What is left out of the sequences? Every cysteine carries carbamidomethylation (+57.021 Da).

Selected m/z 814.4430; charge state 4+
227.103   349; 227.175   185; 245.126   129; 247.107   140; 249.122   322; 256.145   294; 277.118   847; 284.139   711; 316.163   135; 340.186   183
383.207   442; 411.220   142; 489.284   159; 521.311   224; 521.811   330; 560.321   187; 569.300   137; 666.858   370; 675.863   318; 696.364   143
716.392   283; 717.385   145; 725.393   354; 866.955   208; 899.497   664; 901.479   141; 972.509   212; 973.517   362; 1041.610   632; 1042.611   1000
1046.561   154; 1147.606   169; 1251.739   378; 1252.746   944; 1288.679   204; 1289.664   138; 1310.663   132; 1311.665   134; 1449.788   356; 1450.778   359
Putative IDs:
- IVGQKPHIDFNTVPWVIYTFPEIAWVGK [probable]
Share of listed intensity explained: 33% | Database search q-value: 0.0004 | Protein: Dihydrolipoyl dehydrogenase (odhL, Q1LLP9) | Taxon: Cupriavidus metallidurans | Neutral mass: 3253.743 Da | Residues whose order the peaks leave open: I1-T12, P14-W15, V16-I17, P21-I23, W25-K28
Assignments:
899.497	y8
383.207	internal-VPW
666.858	b12-H2O++
1449.788	b13
725.393	b13++
675.863	b12++
716.392	b13-H2O++
866.955	b15++
560.321	y5
340.186	internal-PEI
1147.606	y10
489.284	y4
1046.561	y9
411.220	internal-PEIA
1311.665	y11 isotope
1310.663	y11

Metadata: The sample was sourced from Cupriavidus metallidurans CH34. Sample details: medium: Tris-buffered mineral salt medium with sodium gluconate. Digestion enzyme: trypsin. The fragmentation method was HCD, and the measurements were made on Orbitrap Exploris 480.